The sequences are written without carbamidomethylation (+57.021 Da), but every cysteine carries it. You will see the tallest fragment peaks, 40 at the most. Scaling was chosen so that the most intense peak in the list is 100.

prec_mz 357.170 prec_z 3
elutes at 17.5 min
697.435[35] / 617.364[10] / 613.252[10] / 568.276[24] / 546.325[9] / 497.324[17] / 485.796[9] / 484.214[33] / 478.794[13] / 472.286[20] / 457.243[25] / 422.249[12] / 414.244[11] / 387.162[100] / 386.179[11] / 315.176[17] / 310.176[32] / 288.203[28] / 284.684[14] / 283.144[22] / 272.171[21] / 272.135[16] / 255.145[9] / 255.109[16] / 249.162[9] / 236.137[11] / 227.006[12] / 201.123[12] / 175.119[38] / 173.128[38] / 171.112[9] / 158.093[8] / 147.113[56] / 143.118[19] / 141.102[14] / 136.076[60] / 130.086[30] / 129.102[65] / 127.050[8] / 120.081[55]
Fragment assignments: 147.113 -> y1+ | 310.176 -> y2+ | 457.243 -> y3+ | 272.135 -> b2+ | 387.162 -> b3+ | 484.214 -> b4+ | 613.252 -> b5+ | 129.102 -> y1-H2O+ | 130.086 -> y1-NH3+ | 568.276 -> y4-H2O+ | 255.109 -> b2-NH3+ | 120.081 -> imm F | 136.076 -> imm Y
Sequence: DRDPEFYK
Confidence in the match: 99%
PTMs: none
Elemental formula: C48H68N12O16
Explained intensity: 54%
Bonds covered: 6 of 7
Neutral mass: 1068.488 Da
Order not shown by the fragments: D1-R2

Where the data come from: Species of origin: Homo sapiens. The enzyme used for digestion was trypsin. The peptide ions were fragmented by HCD; the mass spectrometer was Orbitrap Exploris 480.